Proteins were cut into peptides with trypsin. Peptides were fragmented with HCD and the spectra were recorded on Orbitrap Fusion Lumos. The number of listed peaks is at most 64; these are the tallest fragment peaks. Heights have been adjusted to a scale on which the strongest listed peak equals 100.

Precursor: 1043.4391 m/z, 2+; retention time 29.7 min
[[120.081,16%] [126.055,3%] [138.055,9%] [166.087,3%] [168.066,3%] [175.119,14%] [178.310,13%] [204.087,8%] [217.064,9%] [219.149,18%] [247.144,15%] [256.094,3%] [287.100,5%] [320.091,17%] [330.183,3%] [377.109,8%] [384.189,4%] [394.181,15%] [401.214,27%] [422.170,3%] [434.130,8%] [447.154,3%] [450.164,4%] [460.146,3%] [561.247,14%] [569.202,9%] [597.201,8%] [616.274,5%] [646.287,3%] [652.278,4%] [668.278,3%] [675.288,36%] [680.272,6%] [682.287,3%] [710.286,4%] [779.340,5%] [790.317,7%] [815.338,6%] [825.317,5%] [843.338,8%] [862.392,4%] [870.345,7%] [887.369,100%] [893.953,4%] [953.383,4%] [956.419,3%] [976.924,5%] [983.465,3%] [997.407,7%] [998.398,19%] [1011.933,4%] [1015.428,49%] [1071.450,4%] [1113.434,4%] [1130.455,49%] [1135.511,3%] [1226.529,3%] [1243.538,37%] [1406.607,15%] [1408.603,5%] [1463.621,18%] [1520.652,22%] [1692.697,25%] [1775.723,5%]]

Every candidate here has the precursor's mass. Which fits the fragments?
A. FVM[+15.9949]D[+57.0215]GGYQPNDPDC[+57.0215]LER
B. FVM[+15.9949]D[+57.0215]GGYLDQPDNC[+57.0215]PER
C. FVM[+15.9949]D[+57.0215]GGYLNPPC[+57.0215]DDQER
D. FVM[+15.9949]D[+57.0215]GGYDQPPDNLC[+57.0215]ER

Pick B, FVM[+15.9949]D[+57.0215]GGYLDQPDNC[+57.0215]PER. For the b and y ions, the match counts are 10 for A, 19 for B, 12 for C and 10 for D.

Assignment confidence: 0.90
Peak assignments: 120.08 -> F immonium | 175.12 -> y(1) | 219.15 -> a(2) | 247.14 -> b(2) | 287.10 -> int D[+57.0215]GG | 320.09 -> int M[+15.9949]D[+57.0215] | 330.18 -> b(3)-CH4SO | 384.19 -> y(3)-NH3 | 394.18 -> b(3) | 401.21 -> y(3) | 450.16 -> int D[+57.0215]GGY | 561.25 -> y(4) | 616.27 -> b(6)-CH4SO | 652.28 -> a(6) | 675.29 -> y(5) | 680.27 -> b(6) | 779.34 -> b(7)-CH4SO | 790.32 -> y(6) | 815.34 -> a(7) | 843.34 -> b(7) | 870.35 -> y(7)-NH3 | 887.37 -> y(7) | 956.42 -> b(8) | 998.40 -> y(8)-NH3 | 1015.43 -> y(8) | 1071.45 -> b(9) | 1113.43 -> y(9)-NH3 | 1130.46 -> y(9) | 1135.51 -> b(10)-CH4SO | 1243.54 -> y(10) | 1406.61 -> y(11) | 1463.62 -> y(12) | 1520.65 -> y(13) | 1692.70 -> y(14) | 1775.72 -> y(15)-CH4SO